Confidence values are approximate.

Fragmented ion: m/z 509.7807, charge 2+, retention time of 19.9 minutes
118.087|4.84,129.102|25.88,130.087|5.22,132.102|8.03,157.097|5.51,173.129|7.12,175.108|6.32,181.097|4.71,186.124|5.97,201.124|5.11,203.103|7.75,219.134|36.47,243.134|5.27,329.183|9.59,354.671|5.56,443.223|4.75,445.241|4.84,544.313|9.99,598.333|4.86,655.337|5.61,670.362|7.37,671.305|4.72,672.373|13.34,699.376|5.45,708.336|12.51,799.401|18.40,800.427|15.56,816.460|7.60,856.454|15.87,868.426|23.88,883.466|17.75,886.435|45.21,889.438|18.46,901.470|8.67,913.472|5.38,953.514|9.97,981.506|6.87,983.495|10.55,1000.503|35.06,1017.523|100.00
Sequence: TTKNVQQTV
Match confidence: 0.99
Close rivals: n/a
PTMs: none
Chemical formula: C42H75N13O16
Precursor error: +1.3 ppm
Matched intensity: 29%
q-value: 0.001
Protein: Mediator of RNA polymerase II transcription subunit 6 (MED6, O75586)
Organism: Homo sapiens
Observed mass: 1017.547 Da
Residues the ladder does not order: K3-N4
Ions assigned:
y(1) 118.087
a(2) 175.108
y(2)-H2O 201.124
b(2) 203.103
y(2) 219.134
y(3)-H2O 329.183
b(4) 445.241
b(5) 544.313
b(6)-NH3 655.337
y(6)-H2O 670.362
b(6) 672.373
b(7) 800.427
y(7) 816.460
b(8)-H2O 883.466
b(8) 901.470

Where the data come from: Sample: Homo sapiens. Sample details: material: primary tumor tissue (colon); clinical group: colorectal adenocarcinoma; extract: HLA class I peptides (W6/32 immunoprecipitation). Protease digestion: not performed. Run on Orbitrap Ascend.